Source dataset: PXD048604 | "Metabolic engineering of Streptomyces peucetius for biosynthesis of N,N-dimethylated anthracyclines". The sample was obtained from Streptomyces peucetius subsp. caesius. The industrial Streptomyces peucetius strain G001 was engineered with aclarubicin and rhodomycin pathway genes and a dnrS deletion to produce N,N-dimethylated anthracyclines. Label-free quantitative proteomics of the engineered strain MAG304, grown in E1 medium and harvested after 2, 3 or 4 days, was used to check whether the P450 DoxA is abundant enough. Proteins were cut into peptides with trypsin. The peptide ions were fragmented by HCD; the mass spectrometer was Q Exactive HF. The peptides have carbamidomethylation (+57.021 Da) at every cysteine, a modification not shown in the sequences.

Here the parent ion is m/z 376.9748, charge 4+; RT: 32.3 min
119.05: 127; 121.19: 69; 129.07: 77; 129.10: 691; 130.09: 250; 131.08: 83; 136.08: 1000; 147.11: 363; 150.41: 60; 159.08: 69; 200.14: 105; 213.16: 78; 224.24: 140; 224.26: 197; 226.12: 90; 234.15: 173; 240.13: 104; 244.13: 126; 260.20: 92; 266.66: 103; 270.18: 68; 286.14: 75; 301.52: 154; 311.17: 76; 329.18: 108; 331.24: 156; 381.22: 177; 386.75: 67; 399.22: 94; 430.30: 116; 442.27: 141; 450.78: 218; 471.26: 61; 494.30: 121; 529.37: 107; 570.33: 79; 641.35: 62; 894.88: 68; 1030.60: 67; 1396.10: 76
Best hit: AKEIYGADKVVALK
Chance of being right: 0.99
PTMs: none
Precursor mass error: +2.7 ppm
Share of listed intensity explained: 62%
Backbone bonds with an ion: 10 of 13
Precursor neutral mass: 1503.870 Da
Matched peaks: 136.08 immonium Y | 129.10 y1-H2O | 147.11 y1 | 130.09 y1-NH3 | 450.78 y9++ | 331.24 y3 | 442.27 b4 | 244.13 int DK | 430.30 y4 | 329.18 b3 | 529.37 y5 | 200.14 b2 | 260.20 y2 | 129.07 int GA | 311.17 b3-H2O | 270.18 int VVA | 386.75 y7++